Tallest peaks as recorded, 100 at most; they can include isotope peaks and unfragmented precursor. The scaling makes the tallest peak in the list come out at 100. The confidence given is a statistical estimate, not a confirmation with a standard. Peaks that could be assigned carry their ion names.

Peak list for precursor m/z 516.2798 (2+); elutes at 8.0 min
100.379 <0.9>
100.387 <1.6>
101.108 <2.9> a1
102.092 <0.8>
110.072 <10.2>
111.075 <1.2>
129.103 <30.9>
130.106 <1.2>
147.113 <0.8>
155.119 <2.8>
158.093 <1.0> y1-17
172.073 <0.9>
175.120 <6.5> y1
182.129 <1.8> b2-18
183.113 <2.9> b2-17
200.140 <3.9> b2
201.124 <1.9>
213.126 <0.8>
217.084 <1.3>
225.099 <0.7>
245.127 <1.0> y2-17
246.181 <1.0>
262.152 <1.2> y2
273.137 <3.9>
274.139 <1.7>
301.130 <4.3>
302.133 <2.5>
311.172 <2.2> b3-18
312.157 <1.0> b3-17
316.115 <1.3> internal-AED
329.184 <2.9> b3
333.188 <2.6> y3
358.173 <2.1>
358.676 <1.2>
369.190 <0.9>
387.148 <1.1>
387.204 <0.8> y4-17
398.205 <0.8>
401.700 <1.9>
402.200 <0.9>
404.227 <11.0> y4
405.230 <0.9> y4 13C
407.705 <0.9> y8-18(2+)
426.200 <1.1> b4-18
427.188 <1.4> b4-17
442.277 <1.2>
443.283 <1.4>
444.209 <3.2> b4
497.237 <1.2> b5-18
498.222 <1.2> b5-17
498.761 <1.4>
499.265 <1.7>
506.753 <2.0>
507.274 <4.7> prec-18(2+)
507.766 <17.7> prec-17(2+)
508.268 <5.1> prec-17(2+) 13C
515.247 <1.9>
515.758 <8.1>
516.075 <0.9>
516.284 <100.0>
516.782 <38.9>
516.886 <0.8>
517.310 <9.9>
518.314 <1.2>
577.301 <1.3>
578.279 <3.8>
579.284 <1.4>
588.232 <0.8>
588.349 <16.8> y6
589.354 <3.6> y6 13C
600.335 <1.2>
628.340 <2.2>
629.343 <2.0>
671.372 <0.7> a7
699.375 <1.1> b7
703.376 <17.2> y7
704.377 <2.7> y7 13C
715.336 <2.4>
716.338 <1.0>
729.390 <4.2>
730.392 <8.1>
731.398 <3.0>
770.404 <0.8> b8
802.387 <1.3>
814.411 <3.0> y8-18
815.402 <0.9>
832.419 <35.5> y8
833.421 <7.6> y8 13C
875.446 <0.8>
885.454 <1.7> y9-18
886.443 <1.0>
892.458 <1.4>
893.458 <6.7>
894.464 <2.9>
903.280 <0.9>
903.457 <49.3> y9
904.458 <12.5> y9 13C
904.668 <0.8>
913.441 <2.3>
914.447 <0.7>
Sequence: KAEDAIAASR - very strong
Modifications: none | Formula: C42H74N14O16 | Mass error: +4.2 ppm | Share of listed intensity explained: 44% | Bonds covered: 8 of 9 | Organism: Nitratidesulfovibrio vulgaris
Further peaks fit a co-eluting peptide: HYTGEPVAR, charge 2, m/z 515.26; its peaks: b2 301.130, y4 442.277, y6 628.340, y7 729.390, y8 892.458

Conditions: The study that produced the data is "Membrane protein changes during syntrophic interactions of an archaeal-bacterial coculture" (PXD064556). Organisms in this study: Nitratidesulfovibrio vulgaris str. Hildenborough and Methanococcus maripaludis S2. Conditions of this sample: material: whole cells; medium: CCMA medium, anaerobic, 37 °C; time: stationary phase. enzyme=trypsin. The instrument in this experiment was Orbitrap Exploris 480; ions were fragmented by HCD.